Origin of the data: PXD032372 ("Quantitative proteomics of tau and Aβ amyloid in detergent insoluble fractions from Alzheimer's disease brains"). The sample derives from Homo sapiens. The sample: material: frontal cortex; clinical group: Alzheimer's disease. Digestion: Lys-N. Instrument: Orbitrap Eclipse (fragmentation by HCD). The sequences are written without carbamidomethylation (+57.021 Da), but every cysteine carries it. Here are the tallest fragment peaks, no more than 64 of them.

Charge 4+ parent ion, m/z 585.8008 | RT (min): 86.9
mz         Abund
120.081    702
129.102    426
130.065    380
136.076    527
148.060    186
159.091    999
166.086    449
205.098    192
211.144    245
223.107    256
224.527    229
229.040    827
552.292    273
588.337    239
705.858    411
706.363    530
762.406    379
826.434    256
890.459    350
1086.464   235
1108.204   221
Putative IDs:
  KKFM(+15.99)LFREANELQQWINE, highly likely
Modified residues: oxidation on M4; Chemical formula: C106H162N28O30S; Precursor mass error: +0.4 ppm; Intensity explained: 51%; Bond coverage: 6 of 17; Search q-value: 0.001; Neutral mass: 2339.174 Da; Residues whose order the peaks leave open: F3-E11, W15-N17
Labelled peaks: W immonium = 159.091 | F immonium = 120.081 | b11²⁺ 13C = 706.363 | b2²⁺ = 129.102 | b11²⁺ = 705.858 | b12²⁺ = 762.406 | b14²⁺ = 890.459 | b13²⁺ = 826.434 | y1 = 148.060